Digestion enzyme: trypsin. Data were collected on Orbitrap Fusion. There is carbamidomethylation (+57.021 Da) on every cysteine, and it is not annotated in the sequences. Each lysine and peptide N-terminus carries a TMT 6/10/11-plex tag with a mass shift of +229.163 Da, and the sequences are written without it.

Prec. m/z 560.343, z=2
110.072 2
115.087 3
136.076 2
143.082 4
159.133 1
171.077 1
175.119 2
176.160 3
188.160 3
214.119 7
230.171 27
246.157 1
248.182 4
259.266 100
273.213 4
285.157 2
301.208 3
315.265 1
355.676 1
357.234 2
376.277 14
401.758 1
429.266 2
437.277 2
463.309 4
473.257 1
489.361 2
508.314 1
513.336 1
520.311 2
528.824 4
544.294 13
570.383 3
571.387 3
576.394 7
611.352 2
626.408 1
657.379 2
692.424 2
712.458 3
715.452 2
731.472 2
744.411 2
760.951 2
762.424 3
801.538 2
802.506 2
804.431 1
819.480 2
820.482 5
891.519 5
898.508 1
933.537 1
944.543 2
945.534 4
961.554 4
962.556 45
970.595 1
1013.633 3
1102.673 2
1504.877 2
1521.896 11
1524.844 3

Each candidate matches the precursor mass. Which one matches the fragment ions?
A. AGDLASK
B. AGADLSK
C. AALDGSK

Choose B, AGADLSK.

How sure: 99%
Ions assigned:
230.17 intact tag
273.21 a1
301.21 b1
376.28 y1
429.27 b3
463.31 y2
544.29 b4
576.39 y3
657.38 b5
744.41 b6
819.48 y6